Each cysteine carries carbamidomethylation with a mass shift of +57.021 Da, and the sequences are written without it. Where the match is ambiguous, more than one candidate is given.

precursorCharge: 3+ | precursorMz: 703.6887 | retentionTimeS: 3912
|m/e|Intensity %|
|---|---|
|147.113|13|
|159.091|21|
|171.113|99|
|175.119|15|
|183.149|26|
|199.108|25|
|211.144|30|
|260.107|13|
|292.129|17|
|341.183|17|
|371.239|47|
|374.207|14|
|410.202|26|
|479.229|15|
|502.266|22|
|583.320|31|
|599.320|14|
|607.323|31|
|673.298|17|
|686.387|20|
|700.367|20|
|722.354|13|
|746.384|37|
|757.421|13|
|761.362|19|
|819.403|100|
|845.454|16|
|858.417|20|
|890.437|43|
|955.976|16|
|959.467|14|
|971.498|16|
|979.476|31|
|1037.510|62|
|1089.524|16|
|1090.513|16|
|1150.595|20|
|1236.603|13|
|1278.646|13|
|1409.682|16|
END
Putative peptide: TPPLYQMQIFAPDKCTAK (0.99)
PTMs: only the fixed ones; Molecular formula: C95H149N23O27S2; Theoretical neutral mass: 2108.0435 Da; Explained intensity: 70%; Bond coverage: 11 of 17; Organism: Dreissena polymorpha; Residues whose order the peaks leave open: T1-P2, P3-Q6, C15-A17
Matched peaks:
819.403 → y7
171.113 → a2
1037.510 → y9
890.437 → y8
607.323 → y5
211.144 → internal-PL
410.202 → y7++
183.149 → internal-PL-CO
199.108 → b2
502.266 → internal-PLYQ
1150.595 → y10
700.367 → b6
761.362 → internal-PLYQMQ
292.129 → internal-YQ
673.298 → internal-PDKCTA
341.183 → internal-PDK
955.976 → y16++
1409.682 → y12
479.229 → y4
374.207 → internal-PLY
959.467 → b8
599.320 → internal-PPLYQ
722.354 → y6
147.113 → y1
1278.646 → y11
260.107 → internal-QM
Likely interfering peptide: AVFDEVYPDPVR [z=2] - y1 175.119, y3 371.239, y5 583.320, y6 746.384, y7 845.454, y9 1089.524

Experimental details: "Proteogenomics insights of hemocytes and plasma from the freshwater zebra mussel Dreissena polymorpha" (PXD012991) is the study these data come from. Origin (species): Dreissena polymorpha. Proteins were digested with trypsin. Acquisition instrument: Q Exactive.